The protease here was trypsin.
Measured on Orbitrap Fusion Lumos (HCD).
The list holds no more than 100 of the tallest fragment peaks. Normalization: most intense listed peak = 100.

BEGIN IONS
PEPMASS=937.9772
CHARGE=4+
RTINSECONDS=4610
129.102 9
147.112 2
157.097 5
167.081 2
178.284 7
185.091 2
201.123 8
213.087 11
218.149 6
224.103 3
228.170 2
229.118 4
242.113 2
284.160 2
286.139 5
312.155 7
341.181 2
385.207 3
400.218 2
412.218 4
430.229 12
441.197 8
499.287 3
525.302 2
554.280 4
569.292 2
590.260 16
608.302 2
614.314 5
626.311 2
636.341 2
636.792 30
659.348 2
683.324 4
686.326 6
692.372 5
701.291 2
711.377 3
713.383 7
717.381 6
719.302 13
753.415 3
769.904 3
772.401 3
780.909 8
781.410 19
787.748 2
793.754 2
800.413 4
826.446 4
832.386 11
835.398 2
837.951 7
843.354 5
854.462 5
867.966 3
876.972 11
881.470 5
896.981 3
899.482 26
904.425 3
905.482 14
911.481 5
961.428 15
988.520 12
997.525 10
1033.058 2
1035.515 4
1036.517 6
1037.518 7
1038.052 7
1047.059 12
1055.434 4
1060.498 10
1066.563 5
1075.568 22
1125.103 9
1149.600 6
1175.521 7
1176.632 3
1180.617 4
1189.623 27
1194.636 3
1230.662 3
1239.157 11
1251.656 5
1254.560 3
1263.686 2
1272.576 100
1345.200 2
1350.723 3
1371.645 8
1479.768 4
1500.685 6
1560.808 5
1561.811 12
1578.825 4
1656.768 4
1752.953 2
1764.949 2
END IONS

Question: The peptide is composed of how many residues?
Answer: Residue count: 36.

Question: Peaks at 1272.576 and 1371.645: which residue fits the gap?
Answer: The gap equals 99.069 and corresponds to valine (V), which has a residue mass of 99.068.

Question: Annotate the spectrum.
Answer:
ion	m/z
y11	1272.58
y11^2	636.79
b24^2	1189.62
b9	899.48
b22^2	1075.57
y5	590.26
y8	961.43
b18^2	905.48
y6	719.30
b20-H2O^2	988.52
b21^2	1047.06
y4	430.23
int. PD	213.09
b17^2	876.97
b25^2	1239.16
y7	832.39
b20^2	997.53
y9	1060.50
y1-H2O	129.10
b23^2	1125.10
y2-NH3	201.12
int. EVPD	441.20
y12	1371.65
y10	1175.52
int. VPD	312.16
b7	713.38
b21-H2O^2	1038.05
b22^3	717.38
y2	218.15
y13	1500.69
y12^2	686.33
b22-H2O^2	1066.56
int. GDL	286.14
int. VG	157.10
b9-H2O	881.47
b6	614.31
int. DL	229.12
b8	800.41
b16^2	826.45
int. PDVELE	683.32
y15	1656.77
b24-H2O^2	1180.62
y4-H2O	412.22
int. PDVEL	554.28
y11-H2O	1254.56
b5	499.29
int. GPS-H2O	224.10
int. VGVE	385.21
b17-H2O^2	867.97
b15^2	769.90
int. SVP	284.16
int. PSVGVE	569.29
int. PS	185.09
int. PKLEG	525.30
int. GPSV	341.18
y1	147.11
int. PS-H2O	167.08
b2	228.17
b4	400.22
y6-H2O	701.29
int. GPS	242.11
b27^2	1345.20
b19^3	636.34

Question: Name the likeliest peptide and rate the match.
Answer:
  VKGDVDVSVPKLEGDLTGPSVGVEVPDVELEC[Carbamidomethyl]PDAK	99%

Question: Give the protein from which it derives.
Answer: Neuroblast differentiation-associated protein AHNAK (AHNAK, Q09666), residues 1936 to 1971.

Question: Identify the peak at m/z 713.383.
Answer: The identity of the m/z 713.383 peak is b7: the first 7 residues (VKGDVDV), charge 1+.